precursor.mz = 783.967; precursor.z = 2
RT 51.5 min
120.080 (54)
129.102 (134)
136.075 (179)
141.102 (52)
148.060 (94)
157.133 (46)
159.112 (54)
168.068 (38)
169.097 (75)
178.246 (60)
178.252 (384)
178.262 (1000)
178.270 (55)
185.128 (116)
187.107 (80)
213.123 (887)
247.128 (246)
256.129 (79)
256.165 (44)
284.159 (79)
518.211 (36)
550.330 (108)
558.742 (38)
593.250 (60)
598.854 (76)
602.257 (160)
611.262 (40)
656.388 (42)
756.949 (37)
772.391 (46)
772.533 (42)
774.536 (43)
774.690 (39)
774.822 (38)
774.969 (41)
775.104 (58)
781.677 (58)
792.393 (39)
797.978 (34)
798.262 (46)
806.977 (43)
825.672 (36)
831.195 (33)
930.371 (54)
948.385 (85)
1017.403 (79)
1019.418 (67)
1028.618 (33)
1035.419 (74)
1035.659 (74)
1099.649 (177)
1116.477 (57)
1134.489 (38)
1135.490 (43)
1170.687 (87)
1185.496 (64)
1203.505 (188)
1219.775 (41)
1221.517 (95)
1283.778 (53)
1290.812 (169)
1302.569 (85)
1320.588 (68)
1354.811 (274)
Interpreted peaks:
213.123  y2 +PP
284.159  y3 +A
656.388  y12^2+
185.128  b2 +AL
256.165  b3 +A
1170.687  b11
1283.778  b12 +I
1354.811  b13 +A
598.854  y11-H2O^2+
1219.775  b12-CH4SO
1290.812  b13-CH4SO
157.133  a2
774.969  precursor-H2O^2+
256.129  APS internal
Candidates, best first:
1) ALAPSTM(+15.99)KIKIIAPP (0.90)
PTMs: oxidation on M7
Monoisotopic mass: 1565.9215 Da
Explained intensity: 30%
Cleavages seen: 5 of 14
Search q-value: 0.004
Neutral mass: 1565.919 Da
Stretches of unproven order: A1-L2, P4-I11

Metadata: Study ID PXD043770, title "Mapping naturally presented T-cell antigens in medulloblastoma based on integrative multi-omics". Species of origin: Homo sapiens. The sample: material: brain tumor tissue; clinical group: medulloblastoma; extract: HLA class II immunoprecipitation (Tü39 and L243). The spectra come from peptides that were not subjected to protease digestion. Precursors were fragmented using HCD; instrument: Orbitrap Fusion Lumos.